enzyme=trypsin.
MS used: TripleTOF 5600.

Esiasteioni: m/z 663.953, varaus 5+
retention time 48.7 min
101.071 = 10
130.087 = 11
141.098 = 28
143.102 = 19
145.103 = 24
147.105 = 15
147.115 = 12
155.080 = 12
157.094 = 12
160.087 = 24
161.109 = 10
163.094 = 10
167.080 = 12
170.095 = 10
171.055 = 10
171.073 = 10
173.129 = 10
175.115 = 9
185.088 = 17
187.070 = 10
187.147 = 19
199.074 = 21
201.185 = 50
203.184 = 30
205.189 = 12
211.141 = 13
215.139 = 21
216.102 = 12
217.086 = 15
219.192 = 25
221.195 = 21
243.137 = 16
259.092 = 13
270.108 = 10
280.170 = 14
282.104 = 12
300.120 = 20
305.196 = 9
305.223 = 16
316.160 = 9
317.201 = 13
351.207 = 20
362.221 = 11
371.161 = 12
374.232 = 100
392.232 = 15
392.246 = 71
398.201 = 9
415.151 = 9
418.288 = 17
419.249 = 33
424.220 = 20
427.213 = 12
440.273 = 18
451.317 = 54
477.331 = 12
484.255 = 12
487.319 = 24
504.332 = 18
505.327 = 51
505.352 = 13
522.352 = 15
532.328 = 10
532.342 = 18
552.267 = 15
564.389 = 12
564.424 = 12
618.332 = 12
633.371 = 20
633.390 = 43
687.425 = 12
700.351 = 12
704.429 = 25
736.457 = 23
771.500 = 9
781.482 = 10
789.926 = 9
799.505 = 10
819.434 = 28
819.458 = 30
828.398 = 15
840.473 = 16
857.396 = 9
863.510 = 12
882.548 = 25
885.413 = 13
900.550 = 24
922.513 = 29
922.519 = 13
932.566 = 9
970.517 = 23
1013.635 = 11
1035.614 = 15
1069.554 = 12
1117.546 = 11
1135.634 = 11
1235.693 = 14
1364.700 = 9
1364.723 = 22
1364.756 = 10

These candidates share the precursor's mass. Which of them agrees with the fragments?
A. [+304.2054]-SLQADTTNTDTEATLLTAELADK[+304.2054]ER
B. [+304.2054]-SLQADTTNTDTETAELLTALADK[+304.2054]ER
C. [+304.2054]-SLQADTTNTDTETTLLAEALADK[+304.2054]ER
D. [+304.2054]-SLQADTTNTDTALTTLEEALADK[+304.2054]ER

D.

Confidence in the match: 99%
Interpreted peaks:
ion	m/z
imm Q	101.071
b1	392.246
a2	477.331
b2-H2O	487.319
b2	505.327
b3	633.390
b4	704.429
y3	736.457
y11++	789.926
b5	819.458
y12++	840.473
y5	922.519
y6	1035.614
y8	1235.693
y9	1364.723